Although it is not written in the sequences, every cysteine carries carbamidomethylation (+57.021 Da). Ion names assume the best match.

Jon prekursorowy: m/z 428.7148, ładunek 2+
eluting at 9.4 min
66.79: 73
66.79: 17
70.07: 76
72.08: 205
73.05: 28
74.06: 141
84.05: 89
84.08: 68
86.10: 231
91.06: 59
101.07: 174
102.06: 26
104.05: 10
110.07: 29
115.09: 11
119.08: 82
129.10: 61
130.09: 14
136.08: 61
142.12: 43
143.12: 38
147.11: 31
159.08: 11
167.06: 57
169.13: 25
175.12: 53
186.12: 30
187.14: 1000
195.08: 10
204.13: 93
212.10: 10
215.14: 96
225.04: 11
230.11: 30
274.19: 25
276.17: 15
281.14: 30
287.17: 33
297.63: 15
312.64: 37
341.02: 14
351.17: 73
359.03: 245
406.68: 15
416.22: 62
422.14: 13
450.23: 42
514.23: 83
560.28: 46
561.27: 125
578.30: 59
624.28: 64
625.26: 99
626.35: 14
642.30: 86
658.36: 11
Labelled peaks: 147.11 is y(1)+ +K; 204.13 is y(2)+ +G; 351.17 is y(3)+ +M(+15.99); 514.23 is y(4)+ +Y; 642.30 is y(5)+ +Q; 215.14 is b(2)+ +TI; 129.10 is y(1)-H2O+; 130.09 is y(1)-NH3+; 186.12 is y(2)-H2O+; 287.17 is y(3)-CH4SO+; 450.23 is y(4)-CH4SO+; 578.30 is y(5)-CH4SO+; 625.26 is y(5)-NH3+; 74.06 is a(1)+; 187.14 is a(2)+; 84.05 is Q-NH3 immonium; 84.08 is K-NH3 immonium; 86.10 is L/I immonium; 101.07 is Q immonium; 104.05 is M immonium; 136.08 is Y immonium
Proposed peptide: TIQYM(+15.99)GK, secure, 99%
Mods: oxidation on M5
Molecular formula: C37H61N9O12S
Precursor mass error: -1.2 ppm
Share of listed intensity explained: 61%
Cleavages seen: 5 of 6
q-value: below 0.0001
Observed mass: 855.415 Da
Residues the ladder does not order: T1-I2

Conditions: This one is from Myxococcus xanthus DK 1622. Digest: trypsin. Data acquired on Q Exactive.